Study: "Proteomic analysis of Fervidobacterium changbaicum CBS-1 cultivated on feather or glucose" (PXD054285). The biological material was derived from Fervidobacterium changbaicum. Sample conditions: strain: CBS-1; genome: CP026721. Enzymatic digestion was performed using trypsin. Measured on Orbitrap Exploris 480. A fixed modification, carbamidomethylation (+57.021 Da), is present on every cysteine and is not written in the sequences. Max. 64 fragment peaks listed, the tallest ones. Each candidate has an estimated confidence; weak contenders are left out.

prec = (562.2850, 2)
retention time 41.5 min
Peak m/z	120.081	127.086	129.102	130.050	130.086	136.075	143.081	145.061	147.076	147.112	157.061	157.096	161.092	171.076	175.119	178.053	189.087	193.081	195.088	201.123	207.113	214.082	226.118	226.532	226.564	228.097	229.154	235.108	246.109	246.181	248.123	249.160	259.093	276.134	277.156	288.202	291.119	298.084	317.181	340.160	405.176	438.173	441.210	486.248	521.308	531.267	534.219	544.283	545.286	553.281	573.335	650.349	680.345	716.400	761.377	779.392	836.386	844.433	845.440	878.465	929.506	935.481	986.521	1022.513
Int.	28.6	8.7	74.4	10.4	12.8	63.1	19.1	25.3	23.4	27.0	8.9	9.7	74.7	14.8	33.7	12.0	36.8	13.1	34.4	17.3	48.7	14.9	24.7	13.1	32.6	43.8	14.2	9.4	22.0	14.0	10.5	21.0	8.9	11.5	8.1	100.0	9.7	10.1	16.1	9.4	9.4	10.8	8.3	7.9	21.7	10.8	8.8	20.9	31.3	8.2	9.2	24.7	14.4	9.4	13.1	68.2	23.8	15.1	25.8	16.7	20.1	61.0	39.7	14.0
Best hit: TSGVEEFQVK
Conf.: 99%
Modifications: none
Chemical formula: C49H78N12O18
Mass error: -0.2 ppm
Share of listed intensity explained: 41%
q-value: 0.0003
Taxon: Fervidobacterium changbaicum
Fragment annotation:
147.112 y1
246.181 y2
521.308 y4
650.349 y5
779.392 y6
878.465 y7
935.481 y8
1022.513 y9
189.087 b2
246.109 b3
129.102 y1-H2O
130.086 y1-NH3
229.154 y2-NH3
761.377 y6-H2O
171.076 b2-H2O
228.097 b3-H2O
161.092 a2
553.281 p-H2O 2+
405.176 EFQ internal
534.219 EEFQ internal
120.081 imm(F)